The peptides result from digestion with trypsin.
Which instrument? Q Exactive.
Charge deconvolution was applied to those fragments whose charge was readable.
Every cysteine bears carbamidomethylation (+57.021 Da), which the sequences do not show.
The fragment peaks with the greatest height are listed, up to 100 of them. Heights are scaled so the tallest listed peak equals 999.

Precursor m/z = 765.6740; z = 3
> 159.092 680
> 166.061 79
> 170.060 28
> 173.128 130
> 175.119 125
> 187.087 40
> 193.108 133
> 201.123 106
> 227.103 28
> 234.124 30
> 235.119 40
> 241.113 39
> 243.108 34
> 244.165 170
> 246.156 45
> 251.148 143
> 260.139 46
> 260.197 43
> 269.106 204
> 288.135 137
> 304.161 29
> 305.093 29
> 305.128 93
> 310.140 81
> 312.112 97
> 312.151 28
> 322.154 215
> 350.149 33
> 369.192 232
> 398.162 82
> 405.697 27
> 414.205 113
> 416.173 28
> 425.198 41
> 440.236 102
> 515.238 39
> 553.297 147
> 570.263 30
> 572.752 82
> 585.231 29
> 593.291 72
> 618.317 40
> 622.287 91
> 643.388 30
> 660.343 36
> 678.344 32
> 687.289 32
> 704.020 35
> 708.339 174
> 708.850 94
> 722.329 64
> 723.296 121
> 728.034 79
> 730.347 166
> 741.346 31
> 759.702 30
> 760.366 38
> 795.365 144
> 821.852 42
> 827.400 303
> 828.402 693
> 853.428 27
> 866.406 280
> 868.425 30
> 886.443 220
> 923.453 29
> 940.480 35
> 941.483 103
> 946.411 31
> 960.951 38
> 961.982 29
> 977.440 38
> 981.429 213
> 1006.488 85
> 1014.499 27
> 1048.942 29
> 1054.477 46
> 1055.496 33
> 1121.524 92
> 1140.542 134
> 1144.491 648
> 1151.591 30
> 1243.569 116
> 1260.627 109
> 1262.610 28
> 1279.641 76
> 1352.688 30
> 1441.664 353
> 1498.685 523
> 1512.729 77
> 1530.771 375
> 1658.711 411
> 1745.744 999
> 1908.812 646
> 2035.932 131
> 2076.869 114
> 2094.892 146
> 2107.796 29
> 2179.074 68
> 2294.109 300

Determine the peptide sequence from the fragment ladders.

In neutral form, the 3+ precursor at m/z 765.6740 has a mass of 2294.000 Da.

For the y series, read from the C-terminus and start from water plus a proton (19.018):
y1 175.119: +156.101 = R
y2 246.156: +71.037 = A
y4 440.236: +194.080 = a gap (could be G + H, in either order)
y6 708.339: +268.103 = a gap (could be H + M, in either order)
y7 795.365: +87.026 = S
y8 866.406: +71.041 = A
y9 981.429: +115.023 = D
y10 1144.491: +163.062 = Y
y11 1243.569: +99.078 = V
y13 1441.664: +198.095 = a gap (could be P + T, in either order)
y14 1498.685: +57.021 = G
y15 1658.711: +160.026 = C(+57.02)
y16 1745.744: +87.033 = S
y17 1908.812: +163.068 = Y
y18 2094.892: +186.080 = W
From: last y ion; to: whole peptide (MH+); difference: 200.12 = a gap (could be L/I + S, or T + V, in either order)

That gives [200.12]WYSCG[198.095]VYDAS[268.103][194.080]AR; these steps do not settle the rest.

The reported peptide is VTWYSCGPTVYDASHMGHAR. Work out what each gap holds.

200.12 = VT (calculated 200.116)
198.095 = PT (calculated 198.100)
268.103 = HM (calculated 268.099)
194.080 = GH (calculated 194.080)
Peptide mass: 2294.000 Da (calculated).

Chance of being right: 0.99
Labelled peaks:
ion	m/z
imm W	159.092
a2+	173.128
y1+	175.119
b2+	201.123
internal-HM-CO	241.113
y2+	246.156
internal-TW-CO	260.139
internal-HM	269.106
internal-TW	288.135
internal-SCG	305.093
internal-WY-CO	322.154
internal-WY	350.149
b3-H2O+	369.192
y4+	440.236
y10++	572.752
y11++	622.287
y6+	708.339
y7+	795.365
y8+	866.406
y9+	981.429
y10+	1144.491
y11+	1243.569
y13+	1441.664
y14+	1498.685
y15+	1658.711
y16+	1745.744
y17+	1908.812
y18-H2O+	2076.869
y18+	2094.892